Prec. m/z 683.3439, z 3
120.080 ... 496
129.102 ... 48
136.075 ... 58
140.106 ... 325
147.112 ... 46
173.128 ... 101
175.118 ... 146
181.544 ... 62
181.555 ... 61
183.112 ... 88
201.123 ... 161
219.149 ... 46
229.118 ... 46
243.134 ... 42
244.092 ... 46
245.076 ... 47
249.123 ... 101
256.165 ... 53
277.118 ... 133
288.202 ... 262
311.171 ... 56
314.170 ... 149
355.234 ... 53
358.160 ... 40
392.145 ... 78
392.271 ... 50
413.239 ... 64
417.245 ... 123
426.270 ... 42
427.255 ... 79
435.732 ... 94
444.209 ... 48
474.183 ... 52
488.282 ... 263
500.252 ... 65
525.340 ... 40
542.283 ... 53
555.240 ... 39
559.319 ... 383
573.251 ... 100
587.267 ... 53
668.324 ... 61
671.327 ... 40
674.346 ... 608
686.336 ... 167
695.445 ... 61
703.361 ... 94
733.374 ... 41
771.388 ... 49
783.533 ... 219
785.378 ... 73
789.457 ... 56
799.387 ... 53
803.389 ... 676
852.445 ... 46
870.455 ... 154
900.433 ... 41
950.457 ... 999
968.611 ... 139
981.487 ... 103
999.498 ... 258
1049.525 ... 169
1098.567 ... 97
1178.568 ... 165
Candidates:
- VTQDELK[+56.0262]EVFEDAAEIR, probability 90%
Formula: C89H142N22O33; Theoretical neutral mass: 2047.0110 Da; Precursor mass error: -0.5 ppm; Backbone bonds with an ion: 14 of 16; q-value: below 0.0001; From protein: Nucleolin (NCL, P19338); Protein's organism: Homo sapiens
Ions assigned:
950.457: y8
803.389: y7
674.346: y6
120.080: imm F
559.319: y5
488.282: y4
288.202: y2
999.498: b8
1049.525: y9
686.336: b6
1178.568: y10
201.123: b2
870.455: b7
314.170: int. K[+56.0262]E
175.118: y1
277.118: int. FE
417.245: y3
981.487: b8-H2O
173.128: a2
249.123: int. FE-CO
573.251: b5
1098.567: b9
435.732: b7++
183.112: b2-H2O
427.255: int. ELK[+56.0262]
392.145: int. FED
785.378: y7-H2O
500.252: b8++
413.239: int. K[+56.0262]EV
668.324: b6-H2O
311.171: b3-H2O
542.283: int. DELK[+56.0262]
474.183: int. TQDE
444.209: b4
245.076: int. DE
852.445: b7-H2O
244.092: int. QD
229.118: int. EV
243.134: int. EL
358.160: int. DEL
555.240: b5-H2O

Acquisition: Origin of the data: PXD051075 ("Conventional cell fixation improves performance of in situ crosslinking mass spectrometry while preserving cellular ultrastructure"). The study's record names Escherichia coli and Homo sapiens. The study tests whether pre-fixing cells with 4% formaldehyde, optionally followed by Triton X-100 permeabilization, preserves cell structure and improves in situ protein labeling and crosslinking for crosslinking mass spectrometry. These runs are monovalent NHS-ester labeling experiments in A549 lung carcinoma cells, comparing live cells with formaldehyde-fixed and fixed plus permeabilized cells, to measure the percent of the proteome labeled. Experimental condition: strain: A549; material: cells; treatment: 4% formaldehyde fixation; dose: 1 mM labeling reagent; time: 30 min labeling; medium: Ham's F-12K with 10% FBS. The digest was prepared with trypsin. Fragmentation was carried out by HCD, with Orbitrap Eclipse as the instrument.